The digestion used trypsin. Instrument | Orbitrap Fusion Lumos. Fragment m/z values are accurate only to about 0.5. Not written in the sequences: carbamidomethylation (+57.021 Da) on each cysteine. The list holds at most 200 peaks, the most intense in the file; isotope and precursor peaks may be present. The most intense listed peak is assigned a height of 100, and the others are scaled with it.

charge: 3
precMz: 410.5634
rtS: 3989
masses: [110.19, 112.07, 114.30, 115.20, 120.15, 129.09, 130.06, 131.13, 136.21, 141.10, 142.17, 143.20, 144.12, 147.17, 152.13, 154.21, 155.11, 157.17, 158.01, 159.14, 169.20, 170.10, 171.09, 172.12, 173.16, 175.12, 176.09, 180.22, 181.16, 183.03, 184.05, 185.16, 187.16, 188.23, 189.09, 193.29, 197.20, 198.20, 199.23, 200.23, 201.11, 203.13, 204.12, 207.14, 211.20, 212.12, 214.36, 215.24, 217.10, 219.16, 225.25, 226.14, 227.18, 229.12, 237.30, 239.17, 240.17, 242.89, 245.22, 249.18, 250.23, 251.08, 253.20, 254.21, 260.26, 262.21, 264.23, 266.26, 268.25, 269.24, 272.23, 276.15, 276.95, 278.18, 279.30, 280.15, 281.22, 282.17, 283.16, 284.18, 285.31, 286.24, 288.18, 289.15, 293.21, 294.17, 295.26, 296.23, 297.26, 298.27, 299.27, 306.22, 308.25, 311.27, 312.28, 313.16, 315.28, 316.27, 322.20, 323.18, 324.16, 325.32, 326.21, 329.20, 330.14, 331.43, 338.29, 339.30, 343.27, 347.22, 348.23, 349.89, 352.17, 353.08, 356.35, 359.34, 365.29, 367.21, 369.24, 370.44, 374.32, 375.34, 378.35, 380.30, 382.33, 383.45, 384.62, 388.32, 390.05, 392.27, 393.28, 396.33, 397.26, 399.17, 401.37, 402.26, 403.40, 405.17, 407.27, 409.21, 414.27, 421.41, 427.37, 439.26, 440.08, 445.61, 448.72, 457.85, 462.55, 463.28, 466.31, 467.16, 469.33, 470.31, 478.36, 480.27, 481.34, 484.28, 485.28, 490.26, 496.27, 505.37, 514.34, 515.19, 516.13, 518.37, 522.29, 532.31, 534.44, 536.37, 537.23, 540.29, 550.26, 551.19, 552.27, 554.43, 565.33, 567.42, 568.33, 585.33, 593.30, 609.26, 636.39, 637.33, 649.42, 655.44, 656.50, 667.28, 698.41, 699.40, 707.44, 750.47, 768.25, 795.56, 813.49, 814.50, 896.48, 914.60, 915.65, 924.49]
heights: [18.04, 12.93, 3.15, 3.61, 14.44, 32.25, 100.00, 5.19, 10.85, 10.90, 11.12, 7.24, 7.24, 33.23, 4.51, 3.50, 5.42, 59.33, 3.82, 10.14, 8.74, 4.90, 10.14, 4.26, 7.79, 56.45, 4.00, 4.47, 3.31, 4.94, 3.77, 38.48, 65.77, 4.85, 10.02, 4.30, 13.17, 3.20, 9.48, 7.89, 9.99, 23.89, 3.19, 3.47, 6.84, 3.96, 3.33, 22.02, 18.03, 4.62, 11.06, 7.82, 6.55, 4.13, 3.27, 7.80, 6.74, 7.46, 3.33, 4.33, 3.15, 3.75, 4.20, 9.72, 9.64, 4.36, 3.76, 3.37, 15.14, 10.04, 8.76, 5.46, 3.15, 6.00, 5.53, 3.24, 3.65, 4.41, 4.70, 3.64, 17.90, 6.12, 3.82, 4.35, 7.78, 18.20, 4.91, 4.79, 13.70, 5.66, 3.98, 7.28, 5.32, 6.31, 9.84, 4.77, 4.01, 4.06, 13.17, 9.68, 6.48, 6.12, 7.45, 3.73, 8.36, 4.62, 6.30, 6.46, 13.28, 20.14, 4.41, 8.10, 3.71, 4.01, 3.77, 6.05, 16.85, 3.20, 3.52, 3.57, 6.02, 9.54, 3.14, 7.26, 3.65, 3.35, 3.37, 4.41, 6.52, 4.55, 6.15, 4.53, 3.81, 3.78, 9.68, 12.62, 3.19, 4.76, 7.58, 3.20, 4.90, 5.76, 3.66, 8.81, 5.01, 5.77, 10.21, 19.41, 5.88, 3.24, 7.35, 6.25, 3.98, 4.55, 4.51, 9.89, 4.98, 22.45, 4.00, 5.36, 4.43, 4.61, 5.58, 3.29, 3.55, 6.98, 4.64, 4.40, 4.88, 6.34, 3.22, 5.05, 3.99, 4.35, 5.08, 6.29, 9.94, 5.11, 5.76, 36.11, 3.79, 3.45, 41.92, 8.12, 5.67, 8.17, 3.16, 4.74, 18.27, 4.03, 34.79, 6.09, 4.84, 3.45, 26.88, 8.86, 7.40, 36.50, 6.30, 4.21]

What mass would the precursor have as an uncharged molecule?
1228.668 Da [(m/z − 1.00728) × 3].

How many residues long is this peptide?
It has 11 residues.

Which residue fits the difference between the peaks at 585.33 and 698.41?
The distance between the peaks is 113.08, which fits the residue mass of leucine or isoleucine (L/I), 113.08.

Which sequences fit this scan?
TTLTDLTHSLK [99%]

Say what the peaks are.
130.06	y1-NH3
175.12	a2
185.16	b2-H2O
914.60	y8
585.33	y5
147.17	y1
129.09	y1-H2O
813.49	y7
203.13	b2
484.28	y4
347.22	y3
457.85	y8^2+
698.41	y6
110.19	immonium H
260.26	y2
814.50	y7 isotope
349.89	y6^2+
915.65	y8 isotope
532.31	b5
316.27	b3
699.40	y6 isotope
485.28	y4 isotope